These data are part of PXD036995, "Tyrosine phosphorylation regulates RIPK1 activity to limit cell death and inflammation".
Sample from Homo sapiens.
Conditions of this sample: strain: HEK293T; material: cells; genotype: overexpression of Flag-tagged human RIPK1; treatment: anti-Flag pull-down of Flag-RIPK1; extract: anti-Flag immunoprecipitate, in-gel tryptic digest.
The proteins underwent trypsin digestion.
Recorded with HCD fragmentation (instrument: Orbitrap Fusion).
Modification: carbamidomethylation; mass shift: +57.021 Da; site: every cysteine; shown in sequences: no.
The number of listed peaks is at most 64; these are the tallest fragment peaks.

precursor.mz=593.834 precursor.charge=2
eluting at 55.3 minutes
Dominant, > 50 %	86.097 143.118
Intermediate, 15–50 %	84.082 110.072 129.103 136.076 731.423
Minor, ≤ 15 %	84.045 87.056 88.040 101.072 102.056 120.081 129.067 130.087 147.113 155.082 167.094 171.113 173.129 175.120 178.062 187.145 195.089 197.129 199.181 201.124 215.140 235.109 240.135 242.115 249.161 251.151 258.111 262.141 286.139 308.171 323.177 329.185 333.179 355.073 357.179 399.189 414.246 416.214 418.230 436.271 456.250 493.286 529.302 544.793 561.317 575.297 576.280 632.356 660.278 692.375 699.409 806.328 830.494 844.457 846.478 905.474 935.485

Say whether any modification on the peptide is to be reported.
No reportable modification.

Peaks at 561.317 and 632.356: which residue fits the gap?
The separation is 71.039, consistent with alanine (A) at residue mass 71.037.

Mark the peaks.
175.120 → y1
414.246 → y4
561.317 → y5
632.356 → y6
731.423 → y7
830.494 → y8
129.067 → b2
258.111 → b3
357.179 → b4
456.250 → b5
308.171 → y6-17(2+)
101.072 → a2
329.185 → a4
84.045 → imm(E-18)
102.056 → imm(E)
120.081 → imm(F)

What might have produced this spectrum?
AGEVVVAFPAAR
Confidence: 99%

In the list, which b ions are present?
b2, b3, b4 and b5.

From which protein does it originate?
Myocardin-related transcription factor A (MRTFA, Q969V6), residues 403 to 414.

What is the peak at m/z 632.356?
The peak at m/z 632.356 is the ion y6, which here means the last 6 residues (AFPAAR), charge 1+.

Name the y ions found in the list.
y1, y4, y5, y6, y7 and y8.